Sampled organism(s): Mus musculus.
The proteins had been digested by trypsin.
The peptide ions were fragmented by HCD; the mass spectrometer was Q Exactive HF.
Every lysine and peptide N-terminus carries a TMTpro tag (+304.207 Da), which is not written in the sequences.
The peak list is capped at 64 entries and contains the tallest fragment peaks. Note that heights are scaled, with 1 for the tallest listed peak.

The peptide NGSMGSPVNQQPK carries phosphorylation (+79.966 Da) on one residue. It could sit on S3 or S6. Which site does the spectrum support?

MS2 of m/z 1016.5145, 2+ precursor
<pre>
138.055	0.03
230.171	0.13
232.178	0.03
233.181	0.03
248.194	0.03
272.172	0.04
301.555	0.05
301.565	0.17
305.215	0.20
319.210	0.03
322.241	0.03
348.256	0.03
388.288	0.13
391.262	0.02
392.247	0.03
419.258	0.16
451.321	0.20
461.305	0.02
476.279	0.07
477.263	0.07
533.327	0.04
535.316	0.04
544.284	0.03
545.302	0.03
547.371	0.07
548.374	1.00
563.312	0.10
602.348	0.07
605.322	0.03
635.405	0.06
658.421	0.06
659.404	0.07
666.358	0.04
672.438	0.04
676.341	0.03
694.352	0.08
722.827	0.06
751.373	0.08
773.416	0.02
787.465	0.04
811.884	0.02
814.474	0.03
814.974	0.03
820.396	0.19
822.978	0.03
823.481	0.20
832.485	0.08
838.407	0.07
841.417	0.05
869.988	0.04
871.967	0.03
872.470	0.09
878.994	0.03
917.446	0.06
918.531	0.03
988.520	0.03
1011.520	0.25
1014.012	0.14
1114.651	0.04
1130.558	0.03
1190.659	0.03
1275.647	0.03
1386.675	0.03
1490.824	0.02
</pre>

Ion evidence (b3 at 563.312, b4 at 694.352 and b5 at 751.373) fits S6, not S3. The position is S6, as in NGSMGS(ph)PVNQQPK.

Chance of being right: 99%
Explained peaks:
451.321  y1
548.374  y2
918.531  y5
1114.651  y7
419.258  b1
476.279  b2
563.312  b3
694.352  b4
751.373  b5
658.421  y3-18
659.404  y3-17
787.465  y4-17
545.302  b3-18
676.341  b4-18
820.396  b6-98
917.446  b7-98
1130.558  b9-98
1386.675  b11-98
391.262  a1
535.316  a3
666.358  a4
305.215  intact tag